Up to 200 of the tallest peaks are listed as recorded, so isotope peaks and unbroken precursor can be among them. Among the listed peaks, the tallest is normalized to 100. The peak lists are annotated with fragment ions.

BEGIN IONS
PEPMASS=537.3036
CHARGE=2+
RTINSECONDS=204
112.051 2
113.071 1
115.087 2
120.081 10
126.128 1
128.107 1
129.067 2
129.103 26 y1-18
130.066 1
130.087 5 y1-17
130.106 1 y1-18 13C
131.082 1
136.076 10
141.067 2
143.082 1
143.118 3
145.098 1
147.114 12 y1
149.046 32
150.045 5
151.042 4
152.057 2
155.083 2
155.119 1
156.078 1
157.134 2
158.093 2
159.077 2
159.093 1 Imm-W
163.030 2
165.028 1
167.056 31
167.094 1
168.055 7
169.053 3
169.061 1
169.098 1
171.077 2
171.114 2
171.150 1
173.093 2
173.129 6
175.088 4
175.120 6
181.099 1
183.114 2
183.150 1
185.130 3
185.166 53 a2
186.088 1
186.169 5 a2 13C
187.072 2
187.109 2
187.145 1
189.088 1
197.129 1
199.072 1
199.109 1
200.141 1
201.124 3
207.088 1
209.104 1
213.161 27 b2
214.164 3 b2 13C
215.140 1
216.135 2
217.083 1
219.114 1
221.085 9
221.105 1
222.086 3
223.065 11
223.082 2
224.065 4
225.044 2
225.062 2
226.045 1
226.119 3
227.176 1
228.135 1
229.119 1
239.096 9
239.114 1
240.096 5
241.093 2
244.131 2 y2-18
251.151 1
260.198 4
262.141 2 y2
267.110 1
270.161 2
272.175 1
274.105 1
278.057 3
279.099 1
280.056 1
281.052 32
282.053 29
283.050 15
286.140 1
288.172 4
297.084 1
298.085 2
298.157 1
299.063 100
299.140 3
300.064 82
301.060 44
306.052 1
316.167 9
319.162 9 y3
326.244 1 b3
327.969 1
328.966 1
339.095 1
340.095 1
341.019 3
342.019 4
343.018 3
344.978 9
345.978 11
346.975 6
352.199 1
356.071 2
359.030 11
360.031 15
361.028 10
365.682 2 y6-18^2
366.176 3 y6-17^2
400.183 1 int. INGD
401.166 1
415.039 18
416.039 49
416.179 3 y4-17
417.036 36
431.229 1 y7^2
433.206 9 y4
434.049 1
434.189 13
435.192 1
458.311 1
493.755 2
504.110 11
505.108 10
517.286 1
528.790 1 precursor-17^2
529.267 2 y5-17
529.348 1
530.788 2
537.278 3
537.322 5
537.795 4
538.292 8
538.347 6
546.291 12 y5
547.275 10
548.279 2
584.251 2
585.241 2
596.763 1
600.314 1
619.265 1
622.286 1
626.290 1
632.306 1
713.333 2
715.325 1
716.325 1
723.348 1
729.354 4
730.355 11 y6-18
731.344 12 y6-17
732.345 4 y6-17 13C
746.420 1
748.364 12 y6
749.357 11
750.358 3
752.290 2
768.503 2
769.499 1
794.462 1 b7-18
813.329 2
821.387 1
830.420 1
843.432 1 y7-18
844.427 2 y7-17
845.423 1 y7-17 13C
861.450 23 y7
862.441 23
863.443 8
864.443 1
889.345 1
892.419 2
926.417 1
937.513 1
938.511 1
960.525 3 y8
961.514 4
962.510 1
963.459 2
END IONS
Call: LVIW[Oxidation]INGDK
ID confidence: 90%
Next best: none
Modifications: oxidation on W4
Chemical formula: C50H80N12O14
Mass error: +0.9 ppm
Explained intensity: 21%
Bond coverage: 8 of 8
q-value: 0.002
Protein: Maltose/maltodextrin-binding periplasmic protein (malE, P0AEX9)
Protein's organism: Escherichia coli
Measured neutral mass: 1072.593 Da
Order not fixed by the main ion series: none

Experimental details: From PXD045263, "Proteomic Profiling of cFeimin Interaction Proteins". The origin of the sample is Homo sapiens. Sample conditions: strain: HSkMC; material: skeletal muscle cells; genotype: overexpression of Flag-tagged cFeimin; treatment: adenoviral infection; bait Flag-cFeimin; time: 48 h differentiation; extract: anti-Flag (DYKDDDK) agarose pull-down; fraction: gel region 50-75 kDa. Protein cleavage by trypsin. Instrument = Orbitrap Fusion; fragmentation = HCD.